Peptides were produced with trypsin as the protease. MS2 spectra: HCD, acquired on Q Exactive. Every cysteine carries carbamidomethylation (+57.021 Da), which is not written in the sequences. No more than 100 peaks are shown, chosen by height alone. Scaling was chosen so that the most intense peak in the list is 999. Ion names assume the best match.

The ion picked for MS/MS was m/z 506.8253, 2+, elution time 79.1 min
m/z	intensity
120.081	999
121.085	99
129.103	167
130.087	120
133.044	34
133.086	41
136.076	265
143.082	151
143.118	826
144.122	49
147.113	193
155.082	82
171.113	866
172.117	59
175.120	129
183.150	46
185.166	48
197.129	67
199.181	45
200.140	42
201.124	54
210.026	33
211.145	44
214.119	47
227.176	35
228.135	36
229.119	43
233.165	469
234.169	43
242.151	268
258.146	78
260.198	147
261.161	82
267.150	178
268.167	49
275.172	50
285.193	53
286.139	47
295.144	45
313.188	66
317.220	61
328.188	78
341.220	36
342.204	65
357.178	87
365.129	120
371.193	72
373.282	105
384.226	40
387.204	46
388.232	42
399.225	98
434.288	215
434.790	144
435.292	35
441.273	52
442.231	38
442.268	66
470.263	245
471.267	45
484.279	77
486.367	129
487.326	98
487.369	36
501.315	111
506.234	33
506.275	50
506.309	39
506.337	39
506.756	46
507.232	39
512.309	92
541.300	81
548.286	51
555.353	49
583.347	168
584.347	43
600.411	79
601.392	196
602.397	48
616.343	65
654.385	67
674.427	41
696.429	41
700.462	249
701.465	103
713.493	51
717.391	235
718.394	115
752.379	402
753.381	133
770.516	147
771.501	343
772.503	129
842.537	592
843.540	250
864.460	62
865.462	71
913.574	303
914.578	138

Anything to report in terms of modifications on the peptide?
No, none.

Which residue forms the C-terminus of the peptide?
Lysine (K).

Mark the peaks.
y1 (147.113) | y2 (260.198) | y3 (373.282) | y4 (486.367) | y5 (601.392) | y6 (700.462) | y7 (771.501) | y8 (842.537) | y9 (913.574) | b2 (171.113) | b3 (242.151) | b4 (313.188) | y1-H2O (129.103) | y1-NH3 (130.087) | a2 (143.118) | a4 (285.193) | internal-AAA (214.119) | internal-AVD (286.139) | internal-VDL (328.188) | internal-DLI (342.204) | internal-AAVD (357.178) | internal-AVDL (399.225) | internal-VDLI (441.273) | a2 isotope (144.122) | b2 isotope (172.117) | y4 isotope (487.369) | y5 isotope (602.397) | y6 isotope (701.465) | y7 isotope (772.503) | y8 isotope (843.540) | y9 isotope (914.578)

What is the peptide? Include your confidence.
VAAAVDLIIK
Conf.: 99%

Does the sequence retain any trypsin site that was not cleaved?
No missed cleavages.

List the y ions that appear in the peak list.
y1, y2, y3, y4, y5, y6, y7, y8 and y9.